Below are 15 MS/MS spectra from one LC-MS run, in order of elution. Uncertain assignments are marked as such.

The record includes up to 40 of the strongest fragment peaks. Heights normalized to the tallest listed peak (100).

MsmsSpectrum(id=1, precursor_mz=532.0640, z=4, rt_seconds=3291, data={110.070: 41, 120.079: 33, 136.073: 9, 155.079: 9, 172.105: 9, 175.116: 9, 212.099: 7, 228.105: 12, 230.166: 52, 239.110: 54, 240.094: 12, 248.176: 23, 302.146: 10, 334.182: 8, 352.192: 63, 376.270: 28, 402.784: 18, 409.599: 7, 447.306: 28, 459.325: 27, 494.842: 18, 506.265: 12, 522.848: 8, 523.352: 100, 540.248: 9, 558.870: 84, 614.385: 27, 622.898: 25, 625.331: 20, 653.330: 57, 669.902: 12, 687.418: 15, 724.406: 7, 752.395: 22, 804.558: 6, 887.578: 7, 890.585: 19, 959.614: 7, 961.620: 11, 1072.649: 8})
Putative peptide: THLPGFVEQAGALK[+229.1629]AK[+229.1629] (almost certain)
Chemical formula: C92[13C]8H163N23[15N]2O25 | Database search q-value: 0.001 | Residues the ladder does not order: T1-H2, P4-G5
Fragment assignments: y1 376.270, y2 447.306, y3 804.558, y3++ 402.784, y4++ 459.325, y5++ 494.842, y6++ 523.352, y7++ 558.870, y8++ 622.898, y9++ 687.418, b2 239.110, b3 352.192, b5 506.265, b6 653.330, b7 752.395, y8-NH3++ 614.385, b3-H2O 334.182, a6 625.331, a7 724.406, PG internal 155.079, PGF internal 302.146, immonium H 110.070, immonium F 120.079, cleaved tag 230.166

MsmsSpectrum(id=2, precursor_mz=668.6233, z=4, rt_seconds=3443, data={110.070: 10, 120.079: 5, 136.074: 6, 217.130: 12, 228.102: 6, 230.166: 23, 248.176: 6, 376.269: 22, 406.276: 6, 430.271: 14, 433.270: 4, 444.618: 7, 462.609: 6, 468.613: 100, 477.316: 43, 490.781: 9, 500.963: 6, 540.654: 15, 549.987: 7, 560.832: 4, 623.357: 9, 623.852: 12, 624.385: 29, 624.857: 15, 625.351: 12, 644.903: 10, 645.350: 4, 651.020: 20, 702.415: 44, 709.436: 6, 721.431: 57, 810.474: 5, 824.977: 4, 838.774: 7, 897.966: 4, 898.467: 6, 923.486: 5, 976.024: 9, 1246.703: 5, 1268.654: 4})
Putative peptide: [+229.1629]-K[+229.1629]QTK[+229.1629]N[+0.9840]DPFTSDPFTK[+229.1629] (more likely than not); or [+229.1629]-K[+229.1629]Q[+0.9840]TK[+229.1629]NDPFTSDPFTK[+229.1629] (less likely)
Too few site-determining ions to place the modification firmly.
Fragment assignments (best match): y1 376.269, y2 477.316, y3 624.385, y4 721.431, y6 923.486, y9 1268.654, b5++ 644.903, b5+++ 430.271, b6++ 702.415, b6+++ 468.613, b7+++ 500.963, b8+++ 549.987, b11++ 976.024, b11+++ 651.020, immonium F 120.079, cleaved tag 230.166

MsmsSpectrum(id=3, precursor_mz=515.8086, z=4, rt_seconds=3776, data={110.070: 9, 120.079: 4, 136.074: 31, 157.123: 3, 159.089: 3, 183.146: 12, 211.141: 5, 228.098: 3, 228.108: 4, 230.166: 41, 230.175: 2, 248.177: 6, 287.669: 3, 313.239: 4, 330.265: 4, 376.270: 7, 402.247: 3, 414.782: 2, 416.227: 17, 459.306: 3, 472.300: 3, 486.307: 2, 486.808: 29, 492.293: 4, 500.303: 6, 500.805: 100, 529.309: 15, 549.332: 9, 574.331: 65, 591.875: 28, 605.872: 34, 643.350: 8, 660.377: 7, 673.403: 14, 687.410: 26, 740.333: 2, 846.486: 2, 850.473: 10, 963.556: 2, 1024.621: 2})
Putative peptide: [+229.1629]-ADLNK[+229.1629]PLYIDT[-18.0106]K[+229.1629] (more likely than not); or [+229.1629]-ADLNK[+229.1629]PLYID[-18.0106]TK[+229.1629] (less likely)
Too few site-determining ions to place the modification firmly.
Fragment assignments (best match): y1 376.270, y2 459.306, y3 574.331, y3++ 287.669, y4 687.410, y5 850.473, y6 963.556, b2 416.227, b3 529.309, b4 643.350, b5++ 500.805, b6++ 549.332, b7++ 605.872, b5-NH3++ 492.293, PL-CO internal 183.146, PL internal 211.141, NK[+229.1629] internal 472.300, immonium Y 136.074, cleaved tag 230.166

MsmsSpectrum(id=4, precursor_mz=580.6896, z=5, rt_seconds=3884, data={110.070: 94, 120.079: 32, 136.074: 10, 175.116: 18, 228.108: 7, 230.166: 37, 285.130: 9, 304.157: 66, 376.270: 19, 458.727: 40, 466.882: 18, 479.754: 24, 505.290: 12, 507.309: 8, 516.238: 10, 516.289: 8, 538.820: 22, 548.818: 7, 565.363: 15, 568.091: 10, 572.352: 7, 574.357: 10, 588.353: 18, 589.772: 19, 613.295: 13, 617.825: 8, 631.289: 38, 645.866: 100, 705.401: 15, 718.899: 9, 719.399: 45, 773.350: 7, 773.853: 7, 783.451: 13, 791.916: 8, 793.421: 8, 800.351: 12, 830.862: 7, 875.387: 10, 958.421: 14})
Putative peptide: [+229.1629]-FQVDK[+229.1629]VN[+0.9840]FHM[+15.9949]FDVGGQRDER (highly likely)
Chemical formula: C122[13C]8H197N33[15N]2O38S | Residues the ladder does not order: F1-Q2, V3-K5, H9-M10, V13-D18
Fragment assignments: y1 175.116, y2 304.157, y8++ 458.727, y9++ 516.238, y10++ 589.772, b2 505.290, b5++ 538.820, b6++ 588.353, b7++ 645.866, b8++ 719.399, y7-NH3 800.351, FH internal 285.130, VDK[+229.1629] internal 572.352, immonium H 110.070, immonium F 120.079, cleaved tag 230.166

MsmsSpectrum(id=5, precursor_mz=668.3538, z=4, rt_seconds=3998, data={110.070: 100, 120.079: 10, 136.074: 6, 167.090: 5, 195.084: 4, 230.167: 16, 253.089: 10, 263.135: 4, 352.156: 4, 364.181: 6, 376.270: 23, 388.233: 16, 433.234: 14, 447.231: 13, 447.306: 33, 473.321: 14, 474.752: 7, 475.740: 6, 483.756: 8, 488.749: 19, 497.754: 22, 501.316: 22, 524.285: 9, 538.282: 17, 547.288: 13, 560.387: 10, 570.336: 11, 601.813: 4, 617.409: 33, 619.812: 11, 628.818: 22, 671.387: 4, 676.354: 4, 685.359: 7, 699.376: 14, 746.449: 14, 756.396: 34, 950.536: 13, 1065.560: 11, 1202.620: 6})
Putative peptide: [+229.1629]-TGIS[-18.0106]EGHTVYIVHDGFEGLAK[+229.1629] (more likely than not); or [+229.1629]-TGISE[-18.0106]GHTVYIVHDGFEGLAK[+229.1629] (less likely)
Too few site-determining ions to place the modification firmly.
Fragment assignments (best match): y1 376.270, y2 447.306, y3 560.387, y4 617.409, y5 746.449, y7 950.536, y8 1065.560, y9 1202.620, y9++ 601.813, b2 388.233, b3 501.316, b4 570.336, b5 699.376, b6 756.396, b7++ 447.231, b8++ 497.754, b9++ 547.288, b10++ 628.818, b11++ 685.359, b8-H2O++ 488.749, b9-H2O++ 538.282, b10-H2O++ 619.812, b11-H2O++ 676.354, a3 473.321, a5 671.387, GH-CO internal 167.090, GH internal 195.084, HD internal 253.089, VY internal 263.135, VHD internal 352.156, TVY internal 364.181, immonium H 110.070, immonium F 120.079, immonium Y 136.074, cleaved tag 230.167

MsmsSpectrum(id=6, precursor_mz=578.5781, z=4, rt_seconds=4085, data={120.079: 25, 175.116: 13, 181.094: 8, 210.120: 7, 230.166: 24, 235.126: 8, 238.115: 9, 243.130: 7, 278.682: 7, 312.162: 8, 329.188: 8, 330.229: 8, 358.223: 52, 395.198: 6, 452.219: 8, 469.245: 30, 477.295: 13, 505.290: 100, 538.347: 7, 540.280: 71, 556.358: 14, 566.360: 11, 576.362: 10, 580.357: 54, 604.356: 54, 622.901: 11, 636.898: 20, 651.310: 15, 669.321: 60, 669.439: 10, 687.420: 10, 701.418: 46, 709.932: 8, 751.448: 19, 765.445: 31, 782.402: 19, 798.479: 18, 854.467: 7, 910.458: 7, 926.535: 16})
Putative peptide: [+229.1629]-QFVPTK[+229.1629]IEQIEAGT[-18.0106]PGR (highly likely)
Chemical formula: C99[13C]8H173N25[15N]2O29 | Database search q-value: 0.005 | Residues the ladder does not order: P4-K6, G13-T14, P15-G16
Fragment assignments: y1 175.116, y3 329.188, y5 469.245, y5++ 235.126, y6 540.280, y7 669.321, y8 782.402, y9 910.458, y14++ 854.467, b1 358.223, b2 505.290, b3 604.356, b6++ 580.357, b7++ 636.898, b9++ 765.445, y3-NH3 312.162, y4-NH3 395.198, y5-NH3 452.219, y7-H2O 651.310, a1 330.229, a2 477.295, a3 576.362, T[-18.0106]P internal 181.094, GT[-18.0106]P internal 238.115, IE internal 243.130, PTK[+229.1629]-H2O internal 538.347, PTK[+229.1629] internal 556.358, PTK[+229.1629]I internal 669.439, PTK[+229.1629]IE internal 798.479, PTK[+229.1629]IEQ internal 926.535, immonium F 120.079, cleaved tag 230.166

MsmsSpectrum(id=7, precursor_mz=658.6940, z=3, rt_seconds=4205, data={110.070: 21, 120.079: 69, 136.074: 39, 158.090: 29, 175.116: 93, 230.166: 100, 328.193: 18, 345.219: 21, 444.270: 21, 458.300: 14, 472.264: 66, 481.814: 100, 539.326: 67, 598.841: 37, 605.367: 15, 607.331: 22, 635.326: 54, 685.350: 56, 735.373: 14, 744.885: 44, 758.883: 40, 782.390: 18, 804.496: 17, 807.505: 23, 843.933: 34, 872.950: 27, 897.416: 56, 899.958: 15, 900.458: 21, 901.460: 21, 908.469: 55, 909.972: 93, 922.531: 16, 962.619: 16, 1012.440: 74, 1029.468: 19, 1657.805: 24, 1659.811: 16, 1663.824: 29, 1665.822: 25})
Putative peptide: [+229.1629]-GGQYFN[+0.9840]DK[+229.1629]FIGLR (almost certain)
Chemical formula: C86[13C]8H142N20[15N]2O24 | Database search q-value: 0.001 | Residues the ladder does not order: G1-Q3
Fragment assignments: y1 175.116, y3 345.219, y4 458.300, y5 605.367, y6 962.619, y6++ 481.814, y7++ 539.326, b3 472.264, b4 635.326, b5 782.390, b6 897.416, b7 1012.440, b8++ 685.350, b9++ 758.883, b11++ 843.933, y1-NH3 158.090, y3-NH3 328.193, a3 444.270, a4 607.331, FN[+0.9840]DK[+229.1629] internal 735.373, immonium F 120.079, immonium Y 136.074, cleaved tag 230.166

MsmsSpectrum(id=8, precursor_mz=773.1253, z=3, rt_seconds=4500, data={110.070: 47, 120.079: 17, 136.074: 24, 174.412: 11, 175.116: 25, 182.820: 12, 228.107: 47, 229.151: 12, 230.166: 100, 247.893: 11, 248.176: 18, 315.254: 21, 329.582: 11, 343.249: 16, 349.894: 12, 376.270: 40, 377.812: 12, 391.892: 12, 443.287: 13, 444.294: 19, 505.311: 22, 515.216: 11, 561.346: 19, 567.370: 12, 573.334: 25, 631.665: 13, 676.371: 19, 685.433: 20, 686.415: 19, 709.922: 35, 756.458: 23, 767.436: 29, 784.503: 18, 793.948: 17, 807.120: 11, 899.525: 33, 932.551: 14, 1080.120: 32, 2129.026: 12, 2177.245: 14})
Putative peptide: [+229.1629]-LTQLVN[+0.9840]K[+229.1629]ESNLIEK[+229.1629] (almost certain)
Chemical formula: C95[13C]12H184N21[15N]3O31 | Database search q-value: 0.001 | Residues the ladder does not order: Q3-L4, K7-E8, S9-N10
Fragment assignments: y1 376.270, y2 505.311, y6 932.551, y8++ 709.922, y9++ 767.436, b1 343.249, b2 444.294, b4 685.433, b5 784.503, b6 899.525, b10++ 793.948, a1 315.254, cleaved tag 230.166

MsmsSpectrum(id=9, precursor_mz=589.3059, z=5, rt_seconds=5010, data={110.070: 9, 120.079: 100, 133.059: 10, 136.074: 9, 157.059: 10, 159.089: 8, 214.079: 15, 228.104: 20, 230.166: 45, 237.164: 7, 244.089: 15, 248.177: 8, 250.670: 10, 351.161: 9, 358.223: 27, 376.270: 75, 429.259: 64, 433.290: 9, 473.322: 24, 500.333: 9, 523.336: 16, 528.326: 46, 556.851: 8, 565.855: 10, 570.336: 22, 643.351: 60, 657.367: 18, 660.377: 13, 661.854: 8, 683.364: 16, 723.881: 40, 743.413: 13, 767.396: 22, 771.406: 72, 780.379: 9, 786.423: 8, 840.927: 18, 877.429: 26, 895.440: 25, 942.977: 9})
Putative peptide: [+229.1629]-QAVDQISSGFFSPK[+229.1629]DPD[-18.0106]C[+57.0215]FK[+229.1629] (about even); or [+229.1629]-QAVDQISSGFFSPK[+229.1629]D[-18.0106]PDC[+57.0215]FK[+229.1629] (less likely)
Too few site-determining ions to place the modification firmly.
Fragment assignments (best match): y1 376.270, y2 523.336, y3 683.364, y4 780.379, y5 877.429, y8++ 723.881, y9++ 767.396, y10++ 840.927, y12++ 942.977, b1 358.223, b2 429.259, b3 528.326, b4 643.351, b5 771.406, a3 500.333, a5 743.413, DQ internal 244.089, PK[+229.1629]D internal 570.336, SPK[+229.1629]D internal 657.367, immonium F 120.079, cleaved tag 230.166

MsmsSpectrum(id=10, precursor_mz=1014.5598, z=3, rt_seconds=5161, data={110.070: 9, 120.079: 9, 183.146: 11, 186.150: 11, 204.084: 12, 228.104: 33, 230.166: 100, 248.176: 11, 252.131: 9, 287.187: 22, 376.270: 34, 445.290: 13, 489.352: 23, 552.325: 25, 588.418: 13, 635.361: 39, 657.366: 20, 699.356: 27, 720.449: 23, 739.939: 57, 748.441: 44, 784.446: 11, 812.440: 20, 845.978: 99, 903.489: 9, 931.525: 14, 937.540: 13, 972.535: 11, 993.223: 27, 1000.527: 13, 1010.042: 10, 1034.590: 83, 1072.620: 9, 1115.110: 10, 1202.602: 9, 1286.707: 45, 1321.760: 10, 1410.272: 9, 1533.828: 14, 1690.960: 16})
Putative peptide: [+229.1629]-GPPAM[+15.9949]LPINVDPDSK[+229.1629]PGEYVLK[+229.1629] at M+1 (almost certain)
Chemical formula: C130[13C]12H229N28[15N]3O39S | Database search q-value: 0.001 | Residues the ladder does not order: P2-A4, P7-I8, N9-V10, P12-D13, S14-K15, G17-Y19
Fragment assignments: y1 376.270, y2 489.352, y3 588.418, y6 937.540, y7 1034.590, y9++ 739.939, y11 1690.960, y11++ 845.978, y12++ 903.489, y14++ 1010.042, y16++ 1115.110, b1 287.187, b4 552.325, b5 699.356, b6 812.440, b5-CH4SO 635.361, b6-CH4SO 748.441, b9-CH4SO 1072.620, b11-CH4SO 1286.707, a6 784.446, SK[+229.1629] internal 445.290, PDSK[+229.1629] internal 657.366, cleaved tag 230.166

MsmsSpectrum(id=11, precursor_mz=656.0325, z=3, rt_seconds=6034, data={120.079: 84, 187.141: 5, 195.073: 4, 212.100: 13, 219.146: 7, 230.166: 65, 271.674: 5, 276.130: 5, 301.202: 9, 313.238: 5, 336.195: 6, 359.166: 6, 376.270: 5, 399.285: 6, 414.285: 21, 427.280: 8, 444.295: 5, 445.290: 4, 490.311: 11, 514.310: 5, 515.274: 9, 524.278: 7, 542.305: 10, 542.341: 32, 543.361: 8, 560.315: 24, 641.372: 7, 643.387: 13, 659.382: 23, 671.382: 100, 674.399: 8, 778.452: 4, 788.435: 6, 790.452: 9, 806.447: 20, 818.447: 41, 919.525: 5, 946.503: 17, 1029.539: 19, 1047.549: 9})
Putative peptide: [+229.1629]-AIQEFQTLFVDS[-18.0106]K[+229.1629] (highly likely)
Chemical formula: C86[13C]8H146N18[15N]2O25 | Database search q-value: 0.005 | Residues the ladder does not order: none
Fragment assignments: y1 376.270, y2 445.290, y3 560.315, y4 659.382, y5 806.447, y6 919.525, b1 301.202, b2 414.285, b3 542.341, b4 671.382, b5 818.447, b6 946.503, b7 1047.549, y2-H2O 427.280, y3-H2O 542.305, y4-H2O 641.372, y5-H2O 788.435, b7-H2O 1029.539, a4 643.387, a5 790.452, FQ internal 276.130, immonium F 120.079, cleaved tag 230.166

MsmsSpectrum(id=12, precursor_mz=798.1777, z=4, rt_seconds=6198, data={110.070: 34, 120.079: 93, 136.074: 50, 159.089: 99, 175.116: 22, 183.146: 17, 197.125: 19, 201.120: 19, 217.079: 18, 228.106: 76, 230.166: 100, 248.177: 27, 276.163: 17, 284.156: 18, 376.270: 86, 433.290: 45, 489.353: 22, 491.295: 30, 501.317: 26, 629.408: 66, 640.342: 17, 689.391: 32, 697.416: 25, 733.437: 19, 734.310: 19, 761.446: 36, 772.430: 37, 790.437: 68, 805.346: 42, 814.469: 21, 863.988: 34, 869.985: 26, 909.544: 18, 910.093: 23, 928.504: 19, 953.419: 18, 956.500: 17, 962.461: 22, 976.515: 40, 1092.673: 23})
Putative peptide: [+229.1629]-LSATSTWLEDEGFGATTVMLK[+229.1629]DK[+229.1629] at M+2 (highly likely)
Chemical formula: C134[13C]12H234N29[15N]3O44S | Residues the ladder does not order: L1-A3, T4-S5, L8-F13, G14-A15, T16-V18, M19-K21
Fragment assignments: y1 376.270, y2 491.295, y5 1092.673, y8++ 697.416, y10++ 761.446, b3 501.317, b5 689.391, b6 790.437, b7 976.515, b6-H2O 772.430, TV internal 201.120, immonium F 120.079, immonium W 159.089, cleaved tag 230.166

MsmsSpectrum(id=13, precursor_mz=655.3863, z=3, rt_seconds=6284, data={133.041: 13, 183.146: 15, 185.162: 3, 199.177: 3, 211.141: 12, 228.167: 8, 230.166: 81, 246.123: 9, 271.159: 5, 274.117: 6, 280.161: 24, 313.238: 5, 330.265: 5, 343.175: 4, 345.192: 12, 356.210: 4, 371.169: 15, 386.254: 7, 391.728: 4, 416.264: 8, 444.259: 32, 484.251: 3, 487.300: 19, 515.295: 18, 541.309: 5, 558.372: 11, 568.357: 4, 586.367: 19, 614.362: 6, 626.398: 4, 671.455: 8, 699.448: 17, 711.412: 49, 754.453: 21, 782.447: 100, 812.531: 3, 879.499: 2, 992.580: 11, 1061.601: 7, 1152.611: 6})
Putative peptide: [+229.1629]-DVPLGAPLC[+57.0215]IIVE[-18.0106]K[+229.1629] (highly likely)
Chemical formula: C85[13C]8H156N18[15N]2O23S | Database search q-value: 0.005 | Residues the ladder does not order: L4-G5, E13-K14
Fragment assignments: y2 487.300, y3 586.367, y4 699.448, y5 812.531, b1 345.192, b2 444.259, b3 541.309, b5 711.412, b6 782.447, b7 879.499, b8 992.580, b9 1152.611, y3-H2O 568.357, a2 416.264, a6 754.453, PL-CO internal 183.146, PL internal 211.141, LC[+57.0215]-CO internal 246.123, LC[+57.0215] internal 274.117, PLC[+57.0215] internal 371.169, PLC[+57.0215]I internal 484.251, immonium C(cam) 133.041, cleaved tag 230.166

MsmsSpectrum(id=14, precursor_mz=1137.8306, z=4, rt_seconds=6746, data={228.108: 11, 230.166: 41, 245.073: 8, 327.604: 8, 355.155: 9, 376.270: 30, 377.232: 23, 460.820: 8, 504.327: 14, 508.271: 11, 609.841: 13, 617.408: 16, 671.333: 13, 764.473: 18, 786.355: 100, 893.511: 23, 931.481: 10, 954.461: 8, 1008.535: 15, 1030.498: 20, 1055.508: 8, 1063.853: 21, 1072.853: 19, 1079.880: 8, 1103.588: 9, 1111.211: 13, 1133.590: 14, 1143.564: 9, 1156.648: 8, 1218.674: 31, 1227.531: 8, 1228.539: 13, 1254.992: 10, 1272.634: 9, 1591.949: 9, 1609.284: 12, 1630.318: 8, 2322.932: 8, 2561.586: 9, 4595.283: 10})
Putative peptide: [+229.1629]-FMYDPQTDQNIK[+229.1629]INDRFEFPEQLPLDEFLQK[+229.1629] at M+2 (more likely than not)
Fragment assignments: y1 376.270, y2 504.327, y3 617.408, y4 764.473, y5 893.511, y6 1008.535, y8 1218.674, y8++ 609.841, b1 377.232, b2 508.271, b3 671.333, b4 786.355, b8 1227.531, b19+++ 954.461, DE internal 245.073, PEQ internal 355.155, cleaved tag 230.166, b8 13C 1228.539

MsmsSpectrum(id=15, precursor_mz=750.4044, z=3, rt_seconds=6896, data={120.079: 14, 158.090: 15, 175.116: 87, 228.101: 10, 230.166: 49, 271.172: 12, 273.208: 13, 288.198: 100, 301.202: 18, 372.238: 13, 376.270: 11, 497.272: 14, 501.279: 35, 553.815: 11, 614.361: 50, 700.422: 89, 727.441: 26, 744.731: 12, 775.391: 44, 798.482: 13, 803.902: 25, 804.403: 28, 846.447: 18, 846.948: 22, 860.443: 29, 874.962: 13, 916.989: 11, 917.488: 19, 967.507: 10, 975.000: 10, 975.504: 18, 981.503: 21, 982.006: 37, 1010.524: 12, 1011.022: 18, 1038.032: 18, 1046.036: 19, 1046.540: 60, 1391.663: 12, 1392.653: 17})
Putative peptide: [+229.1629]-AAELIANSLATAGDGLIELR + a sodium ion in place of a proton (+21.982 Da) (site open) (about even)
Fragment assignments: y1 175.116, y2 288.198, y6 700.422, y17++ 874.962, y19++ 975.000, b1 301.202, b2 372.238, b3 501.279, b4 614.361, b5 727.441, b6 798.482, y1-NH3 158.090, y2-NH3 271.172, a1 273.208, precursor-NH3+++ 744.731, cleaved tag 230.166, y19++ 13C 975.504

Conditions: Organism: Mus musculus. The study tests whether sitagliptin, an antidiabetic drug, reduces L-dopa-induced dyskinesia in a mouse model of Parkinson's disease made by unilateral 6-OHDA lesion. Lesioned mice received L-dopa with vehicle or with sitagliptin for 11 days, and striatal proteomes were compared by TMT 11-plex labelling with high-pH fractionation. The sample: run type: fraction series; material: striatum; mixed conditions: vehicle + L-dopa and sitagliptin + L-dopa; fraction: fraction 11. Digestion was done with trypsin. Note that the data were acquired on Orbitrap Exploris 240 with HCD fragmentation.